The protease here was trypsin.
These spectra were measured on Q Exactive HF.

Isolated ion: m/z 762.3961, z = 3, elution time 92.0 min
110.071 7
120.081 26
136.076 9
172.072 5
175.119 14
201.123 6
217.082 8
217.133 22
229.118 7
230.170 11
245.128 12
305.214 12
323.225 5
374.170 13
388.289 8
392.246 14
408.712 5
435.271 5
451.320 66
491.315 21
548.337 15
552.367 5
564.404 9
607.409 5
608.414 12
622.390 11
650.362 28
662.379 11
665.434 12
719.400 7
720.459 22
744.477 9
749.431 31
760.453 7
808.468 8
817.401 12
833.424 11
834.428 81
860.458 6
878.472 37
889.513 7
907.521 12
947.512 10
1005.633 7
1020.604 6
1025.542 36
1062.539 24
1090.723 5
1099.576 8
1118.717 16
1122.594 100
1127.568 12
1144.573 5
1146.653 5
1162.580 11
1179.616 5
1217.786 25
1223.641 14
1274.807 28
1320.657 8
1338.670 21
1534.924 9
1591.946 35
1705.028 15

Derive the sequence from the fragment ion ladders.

Charge 3+ and m/z 762.3961 put the neutral mass of the precursor at 2284.166 Da.

Take water plus a proton (19.018) as the start and read the y series from the C-terminus:
y1 175.119: +156.101 = R
y3 435.271: +260.152 = a mass that would fit F + L/I
y5 650.362: +215.091 = a mass that would fit N + T, or Q + S
y6 749.431: +99.069 = V
y7 878.472: +129.041 = E
y8 1025.542: +147.070 = F
y9 1122.594: +97.052 = P
y10 1223.641: +101.047 = T
y11 1338.670: +115.029 = D
From the final y ion to the full peptide (MH+): 946.50 = a gap (residues unknown)

b series, read from the N-terminus, beginning at a proton (1.007):
b1 392.246: +391.239 = S with the terminal +304.21
b2 491.315: +99.069 = V
b3 548.337: +57.022 = G
b4 662.379: +114.042 = N
b5 719.400: +57.021 = G
b6 834.428: +115.028 = D
b7 947.512: +113.084 = L/I
b8 1062.539: +115.027 = D

Reading, N- to C-terminus: [TMTpro]-SVGNGDLDTPFEV<gap 215.091><gap 260.152>R (unresolved stretches are given as masses). Each L may be isoleucine.

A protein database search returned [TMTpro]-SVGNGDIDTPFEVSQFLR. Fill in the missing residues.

The gap of 215.091 is SQ, calculated 215.091.
The gap of 260.152 is FL, calculated 260.152.
Total: 2284.166 Da calculated, 2284.166 Da from the precursor.

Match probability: 99%
Identified fragments: 175.119 y1, 435.271 y3, 650.362 y5, 749.431 y6, 878.472 y7, 1025.542 y8, 1122.594 y9, 1223.641 y10, 1338.670 y11, 392.246 b1, 491.315 b2, 548.337 b3, 662.379 b4, 719.400 b5, 834.428 b6, 947.512 b7, 1062.539 b8, 860.458 y7-H2O, 1320.657 y11-H2O, 817.401 b6-NH3, 172.072 GN internal, 201.123 DI-CO internal, 217.082 DT internal, 217.133 PF-CO internal, 229.118 DI internal, 245.128 PF internal, 374.170 PFE internal, 120.081 imm(F), 305.214 tag ion